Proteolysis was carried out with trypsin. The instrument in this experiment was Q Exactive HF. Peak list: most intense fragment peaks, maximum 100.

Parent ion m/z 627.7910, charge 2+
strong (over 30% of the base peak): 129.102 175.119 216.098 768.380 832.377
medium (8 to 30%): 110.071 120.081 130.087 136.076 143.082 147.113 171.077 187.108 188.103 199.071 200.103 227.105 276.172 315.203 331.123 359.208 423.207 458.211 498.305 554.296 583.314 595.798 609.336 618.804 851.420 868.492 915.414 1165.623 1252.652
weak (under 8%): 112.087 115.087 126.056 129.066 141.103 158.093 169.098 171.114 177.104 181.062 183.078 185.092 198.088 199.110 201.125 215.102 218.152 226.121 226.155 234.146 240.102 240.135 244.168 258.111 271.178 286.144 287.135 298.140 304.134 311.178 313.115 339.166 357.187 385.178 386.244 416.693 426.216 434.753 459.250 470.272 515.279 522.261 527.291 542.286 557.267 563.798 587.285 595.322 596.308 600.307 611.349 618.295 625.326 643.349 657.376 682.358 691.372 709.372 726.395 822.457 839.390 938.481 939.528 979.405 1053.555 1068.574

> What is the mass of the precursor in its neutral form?
First m/z − 1.00728, then × 2: 1253.567 Da.

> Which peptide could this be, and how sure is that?
- FKM[+15.9949]PEM[+15.9949]HFR: 90%

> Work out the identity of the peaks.
175.119 [y1], 459.250 [y3], 832.377 [y6], 416.693 [y6++], 979.405 [y7], 276.172 [b2], 423.207 [b3], 158.093 [y1-NH3], 542.286 [y4-CH4SO], 768.380 [y6-CH4SO], 915.414 [y7-CH4SO], 359.208 [b3-CH4SO], 595.798 [precursor-CH4SO++], 110.071 [H immonium], 112.087 [R-NH3 immonium], 120.081 [F immonium]

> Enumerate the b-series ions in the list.
b2 and b3.

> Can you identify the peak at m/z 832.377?
The peak at m/z 832.377 belongs to y6, i.e. the last 6 residues (PEMHFR), charge 1+.

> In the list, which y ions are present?
y1, y3, y6 and y7.